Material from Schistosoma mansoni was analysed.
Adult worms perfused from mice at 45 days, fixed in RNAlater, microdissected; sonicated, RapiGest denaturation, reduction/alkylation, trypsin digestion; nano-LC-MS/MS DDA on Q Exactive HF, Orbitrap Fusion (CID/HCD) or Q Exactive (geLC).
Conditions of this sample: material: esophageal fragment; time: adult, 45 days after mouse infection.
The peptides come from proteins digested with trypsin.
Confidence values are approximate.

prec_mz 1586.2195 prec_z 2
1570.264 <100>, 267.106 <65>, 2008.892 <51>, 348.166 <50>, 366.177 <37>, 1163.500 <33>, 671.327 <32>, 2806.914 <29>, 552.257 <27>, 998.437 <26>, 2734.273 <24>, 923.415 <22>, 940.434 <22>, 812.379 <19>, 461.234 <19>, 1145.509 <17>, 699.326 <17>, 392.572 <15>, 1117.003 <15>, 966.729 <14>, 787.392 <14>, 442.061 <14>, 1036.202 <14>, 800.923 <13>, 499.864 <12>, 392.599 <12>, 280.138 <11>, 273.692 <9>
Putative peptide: HEVWFSETFPNESIENWVQSTYNAEK (confidence 0.90)
Modifications: none
Calculated monoisotopic mass: 3170.4258 Da
Bonds covered: 8 of 25
Termini: one end was not made by the enzyme
Stretches of unproven order: H1-E2, S6-F9, P10-V18, S20-Y22, N23-K26
Peak labels: y4 at 461.234, y7 at 812.379, y8 at 940.434, y17 at 2008.892, b2 at 267.106, b3 at 366.177, b4 at 552.257, b5 at 699.326, b9 at 1163.500, y8-NH3 at 923.415, b3-H2O at 348.166, b8-H2O at 998.437, b9-H2O at 1145.509, a5 at 671.327